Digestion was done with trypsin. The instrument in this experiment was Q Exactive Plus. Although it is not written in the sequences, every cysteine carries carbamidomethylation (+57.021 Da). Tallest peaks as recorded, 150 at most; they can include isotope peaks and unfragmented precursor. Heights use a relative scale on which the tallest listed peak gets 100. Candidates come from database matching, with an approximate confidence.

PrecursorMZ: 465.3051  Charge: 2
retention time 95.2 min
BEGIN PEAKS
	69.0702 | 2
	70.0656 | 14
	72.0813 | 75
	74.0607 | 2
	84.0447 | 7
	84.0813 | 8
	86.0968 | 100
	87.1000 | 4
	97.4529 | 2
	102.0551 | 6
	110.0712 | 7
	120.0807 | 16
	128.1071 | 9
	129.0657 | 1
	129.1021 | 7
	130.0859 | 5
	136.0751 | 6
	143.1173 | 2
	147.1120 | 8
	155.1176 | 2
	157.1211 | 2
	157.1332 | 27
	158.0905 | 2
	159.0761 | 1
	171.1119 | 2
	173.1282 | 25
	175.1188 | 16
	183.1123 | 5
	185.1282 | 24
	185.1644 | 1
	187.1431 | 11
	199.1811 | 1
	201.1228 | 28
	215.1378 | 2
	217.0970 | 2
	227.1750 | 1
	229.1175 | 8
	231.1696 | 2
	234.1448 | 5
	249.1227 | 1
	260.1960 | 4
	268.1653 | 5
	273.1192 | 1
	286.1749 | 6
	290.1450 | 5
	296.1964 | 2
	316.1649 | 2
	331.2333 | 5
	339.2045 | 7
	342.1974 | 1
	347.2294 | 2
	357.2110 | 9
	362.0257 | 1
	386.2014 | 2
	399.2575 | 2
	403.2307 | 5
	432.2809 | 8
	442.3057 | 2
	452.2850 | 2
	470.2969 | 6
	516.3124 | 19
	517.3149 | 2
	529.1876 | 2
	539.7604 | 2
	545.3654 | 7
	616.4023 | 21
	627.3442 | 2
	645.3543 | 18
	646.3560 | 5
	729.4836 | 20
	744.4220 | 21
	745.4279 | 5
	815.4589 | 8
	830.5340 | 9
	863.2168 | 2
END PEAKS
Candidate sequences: {"VTIALTAIK": 0.99}
Formula: C43H80N10O12; Cleavages seen: 8 of 8; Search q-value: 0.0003; Protein's organism: Plasmodium berghei; Precursor neutral mass: 928.596 Da; Order taken from the database: none
Peaks accounted for: 86.0968 is Imm-L/I, 72.0813 is Imm-V, 201.1228 is b2, 157.1332 is int. IA-CO, 173.1282 is a2, 185.1282 is int. IA, 616.4023 is y6, 729.4836 is y7, 187.1431 is int. TI-CO, 830.5340 is y8, 357.2110 is int. ALTA, 84.0813 is Imm-K-NH3, 147.1120 is y1, 432.2809 is y4, 129.1021 is y1-H2O, 545.3654 is y5, 286.1749 is int. TIA, 183.1123 is b2-H2O, 130.0859 is y1-NH3, 331.2333 is y3, 268.1653 is int. TIA-H2O, 87.1000 is Imm-L/I M+1, 260.1960 is y2, 215.1378 is int. TI, 74.0607 is Imm-T, 296.1964 is b3-H2O, 399.2575 is int. TIAL